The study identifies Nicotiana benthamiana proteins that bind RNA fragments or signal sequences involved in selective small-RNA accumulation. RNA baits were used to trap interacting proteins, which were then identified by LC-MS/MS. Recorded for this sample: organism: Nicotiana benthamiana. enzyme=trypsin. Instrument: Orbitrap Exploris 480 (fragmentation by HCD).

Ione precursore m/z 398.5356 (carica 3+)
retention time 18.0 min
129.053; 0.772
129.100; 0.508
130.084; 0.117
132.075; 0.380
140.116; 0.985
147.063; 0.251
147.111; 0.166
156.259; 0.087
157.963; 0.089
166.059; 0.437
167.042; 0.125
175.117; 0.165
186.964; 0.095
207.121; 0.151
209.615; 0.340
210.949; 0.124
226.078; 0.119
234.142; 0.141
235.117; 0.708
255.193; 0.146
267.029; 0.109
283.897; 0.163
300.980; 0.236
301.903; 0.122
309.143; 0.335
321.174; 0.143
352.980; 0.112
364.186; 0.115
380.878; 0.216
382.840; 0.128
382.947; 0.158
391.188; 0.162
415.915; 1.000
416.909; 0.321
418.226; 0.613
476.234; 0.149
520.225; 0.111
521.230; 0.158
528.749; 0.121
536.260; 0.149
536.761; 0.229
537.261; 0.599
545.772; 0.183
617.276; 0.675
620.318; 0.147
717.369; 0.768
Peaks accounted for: y1 = 147.111, y2 = 234.142, y3 = 321.174, y4 = 418.226, y4 2+ = 209.615, y6 = 620.318, y7 = 717.369, y1-H2O = 129.100, y1-NH3 = 130.084, b2-NH3 = 226.078
Assignment: NQPHPTTPSSK [99%]
Modified residues: none
Theoretical neutral mass: 1192.5836 Da
Precursor mass error: +1.1 ppm
Intensity explained: 23%
Bond coverage: 6 of 10
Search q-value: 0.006
Observed mass: 1192.585 Da
Residues whose order the peaks leave open: N1-H4